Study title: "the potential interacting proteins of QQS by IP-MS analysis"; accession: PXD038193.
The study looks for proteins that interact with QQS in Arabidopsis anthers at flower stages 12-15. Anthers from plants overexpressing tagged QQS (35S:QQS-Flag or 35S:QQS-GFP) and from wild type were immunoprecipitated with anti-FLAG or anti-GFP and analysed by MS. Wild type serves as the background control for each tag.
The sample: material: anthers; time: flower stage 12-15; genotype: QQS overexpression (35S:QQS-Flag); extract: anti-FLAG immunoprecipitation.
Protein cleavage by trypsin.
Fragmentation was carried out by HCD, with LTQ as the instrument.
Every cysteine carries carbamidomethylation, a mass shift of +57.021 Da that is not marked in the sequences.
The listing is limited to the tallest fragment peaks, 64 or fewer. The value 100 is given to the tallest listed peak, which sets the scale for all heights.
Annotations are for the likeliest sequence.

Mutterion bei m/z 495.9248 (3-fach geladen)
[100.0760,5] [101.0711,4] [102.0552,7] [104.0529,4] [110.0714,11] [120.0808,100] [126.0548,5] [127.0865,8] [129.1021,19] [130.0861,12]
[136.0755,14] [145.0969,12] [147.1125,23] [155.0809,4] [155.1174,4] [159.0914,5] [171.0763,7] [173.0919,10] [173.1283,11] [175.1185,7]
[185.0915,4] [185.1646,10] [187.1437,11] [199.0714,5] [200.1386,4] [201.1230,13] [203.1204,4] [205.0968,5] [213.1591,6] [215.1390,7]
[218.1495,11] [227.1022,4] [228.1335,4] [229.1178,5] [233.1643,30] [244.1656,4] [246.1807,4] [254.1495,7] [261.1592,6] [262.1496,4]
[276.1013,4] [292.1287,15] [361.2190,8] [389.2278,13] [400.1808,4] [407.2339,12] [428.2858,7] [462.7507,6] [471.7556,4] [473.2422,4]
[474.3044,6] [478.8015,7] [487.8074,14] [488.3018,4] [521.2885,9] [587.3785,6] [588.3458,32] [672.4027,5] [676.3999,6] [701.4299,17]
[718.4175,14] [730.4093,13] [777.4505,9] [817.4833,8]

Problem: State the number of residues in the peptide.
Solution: It contains 13 residues.

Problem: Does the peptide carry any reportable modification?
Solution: No.

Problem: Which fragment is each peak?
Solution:
- 147.1125: y1
- 218.1495: y2
- 428.2858: y4
- 676.3999: y6
- 407.2339: y7^2+
- 471.7556: y8^2+
- 521.2885: y9^2+
- 129.1021: y1-H2O
- 130.0861: y1-NH3
- 200.1386: y2-H2O
- 201.1230: y2-NH3
- 462.7507: y8-H2O^2+
- 199.0714: b2-H2O
- 102.0552: a1
- 110.0714: immonium H
- 120.0808: immonium F

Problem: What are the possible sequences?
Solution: {"ESDLVEHFTPLAK": "very high, 99%"}
Further peaks fit a co-eluting peptide: SGFINLVSR/2 at m/z 496.78, with y1 175.1185, y2 262.1496, b3 292.1287, y3 361.2190, y4 474.3044, y5 588.3458, y6 701.4299